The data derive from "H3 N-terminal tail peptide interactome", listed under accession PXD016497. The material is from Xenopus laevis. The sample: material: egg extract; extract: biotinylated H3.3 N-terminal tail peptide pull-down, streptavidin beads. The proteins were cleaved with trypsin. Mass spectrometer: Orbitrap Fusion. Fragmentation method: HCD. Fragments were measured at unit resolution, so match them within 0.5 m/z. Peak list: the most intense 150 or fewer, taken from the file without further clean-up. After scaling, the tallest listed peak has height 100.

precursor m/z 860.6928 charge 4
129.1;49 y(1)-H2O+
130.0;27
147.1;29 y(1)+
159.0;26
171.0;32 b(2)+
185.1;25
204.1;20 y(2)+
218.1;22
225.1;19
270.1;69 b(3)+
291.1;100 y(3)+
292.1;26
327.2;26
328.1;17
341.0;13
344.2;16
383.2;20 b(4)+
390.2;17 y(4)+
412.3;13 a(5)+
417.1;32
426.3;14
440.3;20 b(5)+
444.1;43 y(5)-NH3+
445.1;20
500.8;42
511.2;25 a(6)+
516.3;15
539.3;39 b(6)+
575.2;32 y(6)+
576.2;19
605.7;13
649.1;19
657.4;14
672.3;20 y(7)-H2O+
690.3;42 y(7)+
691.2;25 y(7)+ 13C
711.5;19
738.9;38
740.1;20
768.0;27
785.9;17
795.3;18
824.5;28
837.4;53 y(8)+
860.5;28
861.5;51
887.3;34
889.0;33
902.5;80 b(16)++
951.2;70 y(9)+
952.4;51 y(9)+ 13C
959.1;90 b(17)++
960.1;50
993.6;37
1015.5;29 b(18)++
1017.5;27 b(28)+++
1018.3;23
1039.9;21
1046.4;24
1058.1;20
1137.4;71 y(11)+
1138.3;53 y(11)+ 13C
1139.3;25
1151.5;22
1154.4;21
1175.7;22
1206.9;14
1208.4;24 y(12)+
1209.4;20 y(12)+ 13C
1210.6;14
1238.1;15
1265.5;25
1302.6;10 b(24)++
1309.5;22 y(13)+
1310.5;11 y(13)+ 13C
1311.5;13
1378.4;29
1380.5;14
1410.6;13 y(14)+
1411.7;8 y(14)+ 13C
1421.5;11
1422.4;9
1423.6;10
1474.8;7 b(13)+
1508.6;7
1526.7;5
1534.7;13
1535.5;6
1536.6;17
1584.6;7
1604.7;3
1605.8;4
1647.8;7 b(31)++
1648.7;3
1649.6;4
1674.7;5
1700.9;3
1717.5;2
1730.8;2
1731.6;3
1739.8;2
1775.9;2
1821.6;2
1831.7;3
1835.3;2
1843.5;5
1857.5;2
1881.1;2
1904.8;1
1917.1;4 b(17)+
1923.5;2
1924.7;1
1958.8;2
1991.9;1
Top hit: GLVLGVYEKEKEEESLILTTAGENFDNAVSGK [confident]
Monoisotopic mass: 3438.7406 Da | Error: +0.4 ppm | Matched intensity: 50% | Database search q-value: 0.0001 | Protein's organism: Xenopus laevis